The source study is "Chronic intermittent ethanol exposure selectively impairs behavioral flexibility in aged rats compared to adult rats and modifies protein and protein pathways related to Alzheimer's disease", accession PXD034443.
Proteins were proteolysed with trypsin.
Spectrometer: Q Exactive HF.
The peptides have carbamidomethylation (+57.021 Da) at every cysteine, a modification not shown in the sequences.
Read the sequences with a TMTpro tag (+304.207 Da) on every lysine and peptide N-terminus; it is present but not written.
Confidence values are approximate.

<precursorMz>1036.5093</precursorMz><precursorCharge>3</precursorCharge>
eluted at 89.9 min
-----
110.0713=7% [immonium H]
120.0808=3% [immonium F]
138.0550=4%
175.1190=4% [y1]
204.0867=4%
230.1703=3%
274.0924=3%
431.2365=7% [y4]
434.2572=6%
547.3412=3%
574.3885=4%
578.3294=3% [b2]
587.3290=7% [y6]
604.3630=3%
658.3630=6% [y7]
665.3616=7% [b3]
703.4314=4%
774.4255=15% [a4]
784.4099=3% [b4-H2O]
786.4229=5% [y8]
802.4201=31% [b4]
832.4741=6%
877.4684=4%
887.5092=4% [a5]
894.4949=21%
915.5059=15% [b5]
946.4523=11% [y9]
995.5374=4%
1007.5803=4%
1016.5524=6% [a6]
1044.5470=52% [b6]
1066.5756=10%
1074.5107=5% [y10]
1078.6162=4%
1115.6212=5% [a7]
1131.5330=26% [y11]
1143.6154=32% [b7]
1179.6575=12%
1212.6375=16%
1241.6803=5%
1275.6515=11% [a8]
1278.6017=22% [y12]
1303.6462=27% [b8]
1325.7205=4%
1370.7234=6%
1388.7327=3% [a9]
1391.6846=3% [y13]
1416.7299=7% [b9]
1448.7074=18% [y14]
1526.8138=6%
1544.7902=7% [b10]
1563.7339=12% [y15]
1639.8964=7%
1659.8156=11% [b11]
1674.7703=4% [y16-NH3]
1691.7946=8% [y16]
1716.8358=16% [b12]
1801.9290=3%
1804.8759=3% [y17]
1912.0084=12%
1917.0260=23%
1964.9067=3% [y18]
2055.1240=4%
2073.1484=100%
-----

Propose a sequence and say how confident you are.
LCSHLEVCIQDGLFGQCQAGVGQAR, probability 99%

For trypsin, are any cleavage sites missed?
No missed sites.

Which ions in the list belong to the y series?
y1, y4, y6, y7, y8, y9, y10, y11, y12, y13, y14, y15, y16, y17 and y18.

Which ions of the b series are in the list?
b2, b3, b4, b5, b6, b7, b8, b9, b10, b11 and b12.

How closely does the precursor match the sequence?
The m/z should be 1036.5097 in theory, so the error is -0.3 ppm.